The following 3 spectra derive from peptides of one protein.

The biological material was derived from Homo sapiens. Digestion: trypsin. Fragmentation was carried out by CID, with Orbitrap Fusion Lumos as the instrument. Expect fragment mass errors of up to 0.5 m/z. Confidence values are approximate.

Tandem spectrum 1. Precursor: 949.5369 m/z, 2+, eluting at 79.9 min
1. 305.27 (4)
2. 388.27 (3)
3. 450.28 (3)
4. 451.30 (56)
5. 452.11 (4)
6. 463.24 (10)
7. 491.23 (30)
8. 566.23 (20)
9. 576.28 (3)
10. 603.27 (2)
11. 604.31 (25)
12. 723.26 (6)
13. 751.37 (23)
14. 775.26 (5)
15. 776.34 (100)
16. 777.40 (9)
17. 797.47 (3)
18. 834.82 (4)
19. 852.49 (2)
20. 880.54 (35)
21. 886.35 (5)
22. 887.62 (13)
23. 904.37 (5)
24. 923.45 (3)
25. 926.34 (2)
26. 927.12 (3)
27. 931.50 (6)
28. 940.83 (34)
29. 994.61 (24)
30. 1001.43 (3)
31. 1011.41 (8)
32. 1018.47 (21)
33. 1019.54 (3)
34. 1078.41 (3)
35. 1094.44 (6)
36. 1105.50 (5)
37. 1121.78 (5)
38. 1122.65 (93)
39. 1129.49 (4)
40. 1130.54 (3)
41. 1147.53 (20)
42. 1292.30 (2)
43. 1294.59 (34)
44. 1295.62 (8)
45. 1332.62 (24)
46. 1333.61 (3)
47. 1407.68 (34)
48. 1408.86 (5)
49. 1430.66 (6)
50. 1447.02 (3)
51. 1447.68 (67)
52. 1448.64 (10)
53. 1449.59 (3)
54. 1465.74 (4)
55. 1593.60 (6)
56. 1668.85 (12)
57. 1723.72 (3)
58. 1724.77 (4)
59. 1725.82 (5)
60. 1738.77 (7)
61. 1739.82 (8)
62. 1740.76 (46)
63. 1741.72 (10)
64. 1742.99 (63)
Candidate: (tmtpro)-WLFENQPIDK(tmtpro)
How sure: almost certain
Fragment ions:
y1 451.30
y1 isotope 452.11
a1 463.24
b1 491.23
y2 566.23
a2 576.28
b2 604.31
a3 723.26
b3 751.37
y4 776.34
y4 isotope 777.40
a4 852.49
b4 880.54
y5 904.37
prec-H2O++ 940.83
b5 994.61
y6-NH3 1001.43
y6 1018.47
y6 isotope 1019.54
a6 1094.44
b6-NH3 1105.50
b6 1122.65
y7-H2O 1129.49
y7 1147.53
y8 1294.59
y8 isotope 1295.62
b8 1332.62
b8 isotope 1333.61
y9 1407.68
y9 isotope 1408.86
b9-NH3 1430.66
b9 1447.68
b9 isotope 1448.64

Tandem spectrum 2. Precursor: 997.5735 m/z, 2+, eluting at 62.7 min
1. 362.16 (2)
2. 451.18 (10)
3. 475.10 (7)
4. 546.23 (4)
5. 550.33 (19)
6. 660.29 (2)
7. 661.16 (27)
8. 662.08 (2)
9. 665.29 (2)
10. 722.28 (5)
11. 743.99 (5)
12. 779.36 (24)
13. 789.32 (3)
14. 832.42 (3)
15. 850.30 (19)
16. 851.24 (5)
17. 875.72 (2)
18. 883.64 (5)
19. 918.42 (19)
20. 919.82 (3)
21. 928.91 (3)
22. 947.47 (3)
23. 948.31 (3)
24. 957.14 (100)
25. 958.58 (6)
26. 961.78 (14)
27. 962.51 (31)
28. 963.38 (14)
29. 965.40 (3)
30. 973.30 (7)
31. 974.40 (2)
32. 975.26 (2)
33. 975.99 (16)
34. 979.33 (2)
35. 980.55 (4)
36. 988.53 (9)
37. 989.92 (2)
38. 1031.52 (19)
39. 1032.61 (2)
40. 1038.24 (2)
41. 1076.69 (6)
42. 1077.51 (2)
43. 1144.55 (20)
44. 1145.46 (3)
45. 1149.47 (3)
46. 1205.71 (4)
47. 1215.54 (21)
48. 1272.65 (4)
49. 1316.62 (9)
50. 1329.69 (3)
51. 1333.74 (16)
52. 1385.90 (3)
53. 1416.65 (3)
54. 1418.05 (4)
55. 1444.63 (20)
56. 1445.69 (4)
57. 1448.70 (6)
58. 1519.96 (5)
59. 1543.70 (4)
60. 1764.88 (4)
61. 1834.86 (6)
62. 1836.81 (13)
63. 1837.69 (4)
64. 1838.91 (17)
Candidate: (tmtpro)-GIADQEIIAGGDVK(tmtpro)
How sure: almost certain
Fragment ions:
b1 362.16
y1 451.18
b2 475.10
b3 546.23
y2 550.33
b4 661.16
b4 isotope 662.08
y3 665.29
y4 722.28
y5 779.36
b5 789.32
y6-H2O 832.42
y6 850.30
y6 isotope 851.24
b6 918.42
prec-H2O++ 988.53
b7 1031.52
b7 isotope 1032.61
y8 1076.69
y8 isotope 1077.51
b8 1144.55
b8 isotope 1145.46
y9 1205.71
b9 1215.54
b10 1272.65
y10-NH3 1316.62
b11 1329.69
y10 1333.74
a12 1416.65
b12 1444.63
b12 isotope 1445.69
y11 1448.70
b13 1543.70

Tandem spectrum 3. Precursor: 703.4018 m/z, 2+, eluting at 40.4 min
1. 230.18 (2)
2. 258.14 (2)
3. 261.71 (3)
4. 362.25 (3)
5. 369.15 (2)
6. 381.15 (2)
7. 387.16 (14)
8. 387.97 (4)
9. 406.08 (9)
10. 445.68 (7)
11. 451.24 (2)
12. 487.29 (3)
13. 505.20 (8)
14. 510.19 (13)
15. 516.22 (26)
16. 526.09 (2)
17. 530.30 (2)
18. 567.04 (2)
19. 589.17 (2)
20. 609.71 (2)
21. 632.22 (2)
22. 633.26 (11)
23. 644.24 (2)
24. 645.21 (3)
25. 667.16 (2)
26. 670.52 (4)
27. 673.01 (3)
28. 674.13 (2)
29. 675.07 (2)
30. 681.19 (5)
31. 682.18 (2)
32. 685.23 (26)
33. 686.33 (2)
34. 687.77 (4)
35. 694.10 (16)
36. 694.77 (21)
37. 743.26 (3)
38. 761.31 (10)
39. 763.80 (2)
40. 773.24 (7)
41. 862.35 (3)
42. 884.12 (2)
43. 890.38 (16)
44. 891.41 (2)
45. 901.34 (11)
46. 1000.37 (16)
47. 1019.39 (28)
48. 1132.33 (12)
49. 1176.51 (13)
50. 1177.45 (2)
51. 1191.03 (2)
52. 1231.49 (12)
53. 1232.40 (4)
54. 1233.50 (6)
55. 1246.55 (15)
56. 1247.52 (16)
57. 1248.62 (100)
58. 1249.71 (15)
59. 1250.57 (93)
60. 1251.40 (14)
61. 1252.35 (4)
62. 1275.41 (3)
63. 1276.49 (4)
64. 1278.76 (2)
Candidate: (tmtpro)-TVQQEEIVR
How sure: almost certain
Fragment ions:
y3-H2O 369.15
y3 387.16
y3 isotope 387.97
b1 406.08
y7++ 451.24
b2-H2O 487.29
b2 505.20
y4 516.22
b3 633.26
y5 645.21
prec-H2O++ 694.10
b4-H2O 743.26
b4 761.31
y6 773.24
a5 862.35
b5 890.38
b5 isotope 891.41
y7 901.34
y8 1000.37
b6 1019.39
b8 1231.49
b8 isotope 1232.40

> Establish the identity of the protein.
Xin actin-binding repeat-containing protein 2 (XIRP2, A4UGR9).